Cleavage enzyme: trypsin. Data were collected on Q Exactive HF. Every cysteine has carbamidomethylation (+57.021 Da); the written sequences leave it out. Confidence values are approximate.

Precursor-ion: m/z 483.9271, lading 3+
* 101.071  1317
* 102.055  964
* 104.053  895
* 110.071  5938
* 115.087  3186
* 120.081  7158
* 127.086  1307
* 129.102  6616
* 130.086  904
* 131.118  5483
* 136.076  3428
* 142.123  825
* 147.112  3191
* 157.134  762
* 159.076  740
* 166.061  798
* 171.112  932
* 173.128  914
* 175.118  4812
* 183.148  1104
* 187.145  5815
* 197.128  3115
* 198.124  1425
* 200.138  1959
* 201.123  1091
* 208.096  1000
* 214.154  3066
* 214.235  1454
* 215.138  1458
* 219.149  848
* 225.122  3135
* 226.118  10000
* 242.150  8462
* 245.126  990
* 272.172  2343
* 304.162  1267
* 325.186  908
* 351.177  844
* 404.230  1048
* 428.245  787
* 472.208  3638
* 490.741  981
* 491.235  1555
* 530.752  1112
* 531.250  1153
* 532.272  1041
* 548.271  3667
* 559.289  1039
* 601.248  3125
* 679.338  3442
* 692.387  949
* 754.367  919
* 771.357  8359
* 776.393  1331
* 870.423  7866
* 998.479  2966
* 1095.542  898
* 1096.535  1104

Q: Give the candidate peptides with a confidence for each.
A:
1. IQLPQVGLEHCR, probability 0.99

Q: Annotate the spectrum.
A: {"101.071": "imm Q", "102.055": "imm E", "110.071": "imm H", "175.118": "y1", "214.154": "a2", "225.122": "b2-NH3", "242.150": "b2", "325.186": "internal PQV", "472.208": "y3", "490.741": "y8-H2O(2+)", "491.235": "y8-NH3(2+)", "548.271": "y9(2+)", "601.248": "y4", "771.357": "y6", "870.423": "y7", "998.479": "y8", "1095.542": "y9", "1096.535": "y9 iso1"}